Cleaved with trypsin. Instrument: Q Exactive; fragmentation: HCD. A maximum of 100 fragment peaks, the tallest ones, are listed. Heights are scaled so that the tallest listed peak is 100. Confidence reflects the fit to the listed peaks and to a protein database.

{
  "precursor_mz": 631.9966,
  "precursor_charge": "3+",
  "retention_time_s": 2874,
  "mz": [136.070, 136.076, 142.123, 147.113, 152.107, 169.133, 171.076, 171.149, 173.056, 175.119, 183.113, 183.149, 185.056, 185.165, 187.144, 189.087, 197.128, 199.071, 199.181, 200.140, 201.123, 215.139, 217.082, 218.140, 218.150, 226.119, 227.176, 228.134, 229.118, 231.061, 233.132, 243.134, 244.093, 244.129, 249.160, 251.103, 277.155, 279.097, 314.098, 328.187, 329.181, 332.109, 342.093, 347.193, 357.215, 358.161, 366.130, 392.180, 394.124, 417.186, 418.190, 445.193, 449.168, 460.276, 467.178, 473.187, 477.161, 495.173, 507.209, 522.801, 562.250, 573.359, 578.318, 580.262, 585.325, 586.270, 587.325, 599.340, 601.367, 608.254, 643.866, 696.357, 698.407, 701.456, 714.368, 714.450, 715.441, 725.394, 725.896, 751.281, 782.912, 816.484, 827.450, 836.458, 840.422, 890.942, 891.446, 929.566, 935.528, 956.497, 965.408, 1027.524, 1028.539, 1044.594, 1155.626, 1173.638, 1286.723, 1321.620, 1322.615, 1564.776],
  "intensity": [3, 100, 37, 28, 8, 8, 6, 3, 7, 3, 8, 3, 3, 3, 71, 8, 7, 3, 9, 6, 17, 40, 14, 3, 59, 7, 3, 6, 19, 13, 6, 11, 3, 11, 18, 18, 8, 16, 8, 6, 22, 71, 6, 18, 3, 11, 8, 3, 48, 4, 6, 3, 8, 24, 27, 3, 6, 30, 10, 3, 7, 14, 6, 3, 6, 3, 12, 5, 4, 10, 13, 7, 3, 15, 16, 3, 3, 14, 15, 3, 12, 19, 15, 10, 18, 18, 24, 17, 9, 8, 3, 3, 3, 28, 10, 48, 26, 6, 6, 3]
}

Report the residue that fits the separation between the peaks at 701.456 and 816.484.
Gap of 115.028 observed, consistent with residue mass 115.027 for aspartate (D).

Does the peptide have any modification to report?
Yes. What should be reported: deamidation on N4.

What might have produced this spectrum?
ITDN(+0.98)YIEDIDKLLEAK
Confidence: 0.99

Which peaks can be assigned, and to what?
136.076  Imm-Y
147.113  y1
187.144  a2
189.087  int(TD-CO)
197.128  b2-H2O
199.071  int(TD-H2O)
199.181  int(LL-CO)
200.140  y2-H2O
201.123  y2-NH3
215.139  b2
217.082  int(TD)
218.150  y2
227.176  int(LL)
229.118  int(DI)
231.061  int(DN(+0.98))
243.134  int(IE)
244.129  int(DK)
249.160  int(YI-CO)
251.103  int(N(+0.98)Y-CO)
277.155  int(YI)
279.097  int(N(+0.98)Y)
314.098  int(TDN(+0.98)-H2O)
329.181  y3-H2O
332.109  int(TDN(+0.98))
347.193  y3
357.215  int(IDK)
358.161  int(IED)
392.180  int(N(+0.98)YI)
394.124  int(DN(+0.98)Y)
445.193  b4
460.276  y4
473.187  int(EDID)
495.173  int(TDN(+0.98)Y)
507.209  int(DN(+0.98)YI)
522.801  y9 2+
573.359  y5
578.318  y10-H2O 2+
580.262  a5
587.325  y10 2+
608.254  b5
643.866  y11 2+
701.456  y6
725.394  y12 2+
725.896  y12 2+ isotope
782.912  y13 2+
816.484  y7
840.422  y14 2+
890.942  y15 2+
891.446  y15 2+ isotope
929.566  y8
965.408  b8
1044.594  y9
1155.626  y10-H2O
1173.638  y10
1286.723  y11
1321.620  b11
1322.615  b11 isotope

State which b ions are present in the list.
b2, b4, b5, b8 and b11.

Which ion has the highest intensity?
At m/z 136.076 the ion is Imm-Y, which denotes the immonium ion of tyrosine.